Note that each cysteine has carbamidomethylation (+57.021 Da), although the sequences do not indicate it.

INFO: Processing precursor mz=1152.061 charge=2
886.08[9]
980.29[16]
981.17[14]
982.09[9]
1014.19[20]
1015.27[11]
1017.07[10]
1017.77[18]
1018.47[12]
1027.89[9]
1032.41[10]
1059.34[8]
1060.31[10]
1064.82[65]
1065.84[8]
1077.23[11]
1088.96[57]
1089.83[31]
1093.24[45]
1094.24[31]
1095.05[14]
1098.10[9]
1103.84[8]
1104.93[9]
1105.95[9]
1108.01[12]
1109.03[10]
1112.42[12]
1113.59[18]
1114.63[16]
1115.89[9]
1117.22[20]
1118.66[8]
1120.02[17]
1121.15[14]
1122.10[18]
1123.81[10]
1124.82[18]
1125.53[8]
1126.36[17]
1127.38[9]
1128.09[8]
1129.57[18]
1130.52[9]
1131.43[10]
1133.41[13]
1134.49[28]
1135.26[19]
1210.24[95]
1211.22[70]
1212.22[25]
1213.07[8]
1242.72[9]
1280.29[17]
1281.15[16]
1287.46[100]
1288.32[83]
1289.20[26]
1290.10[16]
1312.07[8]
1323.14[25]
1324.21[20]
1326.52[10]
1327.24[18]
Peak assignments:
- 886.08: y8
- 980.29: b8
- 1014.19: y10
- 1015.27: y10 iso1
- 1093.24: b9
- 1094.24: b9 iso1
- 1210.24: y12
- 1211.22: y12 iso1
Putative peptide: LAMQEFM(+15.99)ILPVGASSFSEAMK (fair, 65%); LAM(+15.99)QEFMILPVGASSFSEAMK (speculative, 25%)
Measured neutral mass: 2302.107 Da

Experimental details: Proteolytic enzyme: trypsin. The data were collected using CID fragmentation. Fragment masses are of low resolution, good to about 0.5 m/z.